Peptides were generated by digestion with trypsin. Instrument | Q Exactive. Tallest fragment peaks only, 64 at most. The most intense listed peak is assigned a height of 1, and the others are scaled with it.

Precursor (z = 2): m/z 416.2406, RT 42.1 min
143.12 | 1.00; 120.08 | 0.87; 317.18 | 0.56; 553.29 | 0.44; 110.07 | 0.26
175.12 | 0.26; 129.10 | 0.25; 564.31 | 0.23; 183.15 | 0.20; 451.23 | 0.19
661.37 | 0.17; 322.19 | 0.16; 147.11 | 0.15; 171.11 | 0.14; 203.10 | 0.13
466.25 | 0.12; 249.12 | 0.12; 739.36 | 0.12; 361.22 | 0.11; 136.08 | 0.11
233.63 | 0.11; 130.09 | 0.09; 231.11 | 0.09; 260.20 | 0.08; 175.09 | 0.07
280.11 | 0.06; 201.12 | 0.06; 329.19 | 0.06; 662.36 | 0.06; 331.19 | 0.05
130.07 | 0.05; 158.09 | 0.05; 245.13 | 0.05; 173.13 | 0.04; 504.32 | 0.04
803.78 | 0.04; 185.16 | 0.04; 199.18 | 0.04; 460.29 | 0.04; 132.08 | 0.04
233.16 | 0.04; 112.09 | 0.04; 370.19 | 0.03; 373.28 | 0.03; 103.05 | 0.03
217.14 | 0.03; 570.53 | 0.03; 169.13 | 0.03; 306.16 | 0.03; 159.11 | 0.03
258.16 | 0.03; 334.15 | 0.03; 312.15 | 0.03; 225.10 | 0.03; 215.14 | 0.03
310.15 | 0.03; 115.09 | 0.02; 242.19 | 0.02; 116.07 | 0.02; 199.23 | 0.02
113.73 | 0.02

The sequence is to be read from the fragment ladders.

Precursor m/z 416.2406 at 2+ works out to 830.467 Da neutral mass.

Start at 19.018 (water plus a proton) and follow the y series from the C-terminus:
y1 175.12: +156.10 = R
y2 322.19: +147.07 = F
y3 451.23: +129.04 = E
y4 564.31: +113.08 = L/I
y5 661.37: +97.06 = P
Gap between the last y ion and the whole peptide (MH+): 170.10 = a mass that would fit A + V, or G + L/I

What the steps support is (170.10 Da)PLEFR; they leave the rest open. Read L as L or I.

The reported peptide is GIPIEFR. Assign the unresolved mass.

Gap 170.10 -> GI (170.106)
Peptide mass: 830.465 Da (calculated).

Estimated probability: 0.98
Explained peaks:
immonium R-NH3 112.09
immonium F 120.08
a2 143.12
y1-NH3 158.09
b2 171.11
y1 175.12
y2 322.19
y5++ 331.19
y3 451.23
y4 564.31
y5 661.37